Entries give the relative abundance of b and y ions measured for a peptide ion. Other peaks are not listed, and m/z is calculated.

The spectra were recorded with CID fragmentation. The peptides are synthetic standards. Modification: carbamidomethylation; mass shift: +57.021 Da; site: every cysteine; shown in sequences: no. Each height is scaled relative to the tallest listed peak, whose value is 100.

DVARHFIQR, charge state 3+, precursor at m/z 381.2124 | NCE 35
x 464.267; i 100; ann y_7^2
x 416.262; i 14; ann y_3
x 303.178; i 13; ann y_2
x 579.300; i 10; ann b_5
x 563.330; i 8; ann y_4
x 282.169; i 7; ann y_4^2
x 290.154; i 6; ann b_5^2
x 363.688; i 5; ann b_6^2
x 428.749; i 5; ann y_6^2
x 215.103; i 4; ann b_2
x 350.698; i 3; ann y_5^2
x 175.119; i 2; ann y_1
x 420.230; i 2; ann b_7^2
x 442.241; i 2; ann b_4
x 484.259; i 2; ann b_8^2
x 286.140; i 1; ann b_3

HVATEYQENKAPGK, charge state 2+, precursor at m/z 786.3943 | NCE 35
x 1335.654; i 100; ann y_12
x 1271.601; i 86; ann b_11
x 301.187; i 61; ann y_3
x 1200.564; i 36; ann b_10
x 717.865; i 34; ann y_13^2
x 1034.526; i 34; ann y_9
x 668.331; i 27; ann y_12^2
x 372.224; i 23; ann y_4
x 237.135; i 21; ann b_2
x 958.427; i 21; ann b_8
x 1264.617; i 21; ann y_11
x 614.362; i 19; ann y_6
x 538.262; i 14; ann b_5
x 636.304; i 14; ann b_11^2
x 829.384; i 13; ann b_7
x 1072.469; i 13; ann b_9
x 684.831; i 12; ann b_12^2
x 713.341; i 12; ann b_13^2
x 1163.569; i 12; ann y_10
x 701.325; i 11; ann b_6
x 743.405; i 11; ann y_7
x 871.463; i 8; ann y_8
x 500.319; i 5; ann y_5
x 1434.722; i 5; ann y_13
x 308.172; i 4; ann b_3
x 409.219; i 4; ann b_4
x 1425.676; i 4; ann b_13
x 632.812; i 3; ann y_11^2
x 600.786; i 2; ann b_10^2
x 415.196; i 1; ann b_7^2

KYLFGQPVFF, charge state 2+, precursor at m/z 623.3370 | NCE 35
x 933.519; i 100; ann b_8
x 509.276; i 81; ann y_4
x 737.398; i 73; ann b_6
x 313.155; i 70; ann y_2
x 540.797; i 48; ann b_9^2
x 1080.588; i 35; ann b_9
x 609.340; i 22; ann b_5
x 552.318; i 20; ann b_4
x 841.424; i 19; ann y_7
x 405.250; i 17; ann b_3
x 694.356; i 12; ann y_6
x 467.263; i 5; ann b_8^2
x 954.508; i 5; ann y_8
x 417.729; i 3; ann b_7^2
x 637.334; i 3; ann y_5
x 292.166; i 2; ann b_2
x 834.451; i 2; ann b_7
x 1117.572; i 2; ann y_9

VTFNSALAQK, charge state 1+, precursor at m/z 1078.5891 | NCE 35
x 459.293; i 100; ann y_4
x 878.473; i 100; ann y_8
x 617.362; i 85; ann y_6
x 804.425; i 64; ann b_8
x 932.484; i 59; ann b_9
x 731.405; i 50; ann y_7
x 530.330; i 49; ann y_5
x 733.388; i 39; ann b_7
x 346.208; i 32; ann y_3
x 620.304; i 27; ann b_6
x 979.521; i 21; ann y_9
x 462.235; i 11; ann b_4
x 549.267; i 8; ann b_5
x 348.192; i 2; ann b_3

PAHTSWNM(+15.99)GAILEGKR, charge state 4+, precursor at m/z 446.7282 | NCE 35
x 430.892; i 100; ann y_11^3
x 422.256; i 89; ann y_8^2
x 552.795; i 43; ann y_10^2
x 495.774; i 40; ann y_9^2
x 645.835; i 25; ann y_11^2
x 368.866; i 14; ann y_10^3
x 340.661; i 13; ann b_6^2
x 471.200; i 12; ann b_8^2
x 494.236; i 11; ann b_5
x 358.227; i 10; ann y_6^2
x 397.683; i 10; ann b_7^2
x 489.278; i 10; ann y_4
x 602.362; i 10; ann y_5
x 239.154; i 8; ann y_6^3
x 360.235; i 8; ann y_3
x 535.230; i 8; ann b_10^2
x 539.272; i 8; ann y_14^3
x 247.622; i 7; ann b_5^2
x 301.685; i 7; ann y_5^2
x 330.852; i 7; ann y_9^3
x 591.772; i 7; ann b_11^2
x 180.621; i 6; ann y_3^2
x 393.745; i 6; ann y_7^2
x 680.315; i 6; ann b_6
x 499.711; i 5; ann b_9^2
x 306.156; i 4; ann b_3
x 493.586; i 4; ann y_13^3
x 562.951; i 4; ann y_15^3
x 689.351; i 4; ann y_12^2
x 715.446; i 4; ann y_6
x 407.204; i 3; ann b_4
x 459.903; i 3; ann y_12^3
x 648.314; i 3; ann b_12^2
x 794.358; i 3; ann b_7
x 175.119; i 2; ann y_1
x 245.143; i 2; ann y_4^2
x 303.214; i 2; ann y_2
x 712.835; i 2; ann b_13^2
x 537.265; i 1; ann b_15^3

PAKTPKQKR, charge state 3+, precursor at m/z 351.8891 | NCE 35
x 478.804; i 100; ann y_8^2
x 443.285; i 40; ann y_7^2
x 431.272; i 20; ann y_3
x 175.119; i 13; ann y_1
x 312.197; i 13; ann b_6^2
x 379.238; i 13; ann y_6^2
x 440.274; i 13; ann b_8^2
x 656.420; i 13; ann y_5
x 169.097; i 7; ann b_2
x 328.714; i 7; ann y_5^2

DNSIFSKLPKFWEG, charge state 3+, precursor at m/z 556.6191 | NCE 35
x 796.909; i 100; ann b_13^2
x 732.388; i 89; ann b_12^2
x 719.890; i 33; ann y_12^2
x 763.377; i 31; ann y_6
x 619.832; i 23; ann y_10^2
x 453.240; i 20; ann b_8^2
x 538.230; i 16; ann y_4
x 792.389; i 12; ann b_7
x 230.077; i 9; ann b_2
x 430.193; i 9; ann b_4
x 382.192; i 8; ann y_6^2
x 546.298; i 8; ann y_9^2
x 639.348; i 8; ann b_11^2
x 664.294; i 8; ann b_6
x 666.325; i 7; ann y_5
x 676.374; i 7; ann y_11^2
x 905.473; i 7; ann b_8
x 396.698; i 5; ann b_7^2
x 501.766; i 5; ann b_9^2
x 502.782; i 5; ann y_8^2
x 391.161; i 4; ann y_3
x 577.262; i 4; ann b_5
x 205.082; i 3; ann y_2
x 317.109; i 3; ann b_3
x 776.912; i 3; ann y_13^2
x 438.734; i 1; ann y_7^2
x 565.814; i 1; ann b_10^2

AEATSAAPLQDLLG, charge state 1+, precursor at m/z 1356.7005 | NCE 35
x 755.430; i 100; ann y_7
x 1281.668; i 64; ann b_13
x 1168.584; i 34; ann b_12
x 826.467; i 32; ann y_8
x 1055.500; i 15; ann b_11
x 940.473; i 14; ann b_10
x 1085.584; i 9; ann y_11
x 1156.621; i 9; ann y_12
x 812.415; i 7; ann b_9
x 897.504; i 7; ann y_9
x 984.536; i 7; ann y_10
x 602.278; i 3; ann b_7
x 531.241; i 1; ann b_6

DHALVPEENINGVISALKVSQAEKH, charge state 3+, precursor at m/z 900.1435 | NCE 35
x 1082.074; i 100; ann y_20^2
x 1131.608; i 16; ann y_21^2
x 536.283; i 13; ann b_5
x 1188.150; i 8; ann y_22^2
x 1223.669; i 8; ann y_23^2
x 437.214; i 6; ann b_4
x 324.130; i 5; ann b_3
x 1272.177; i 5; ann b_24^2
x 969.026; i 1; ann y_18^2
x 1208.129; i 1; ann b_23^2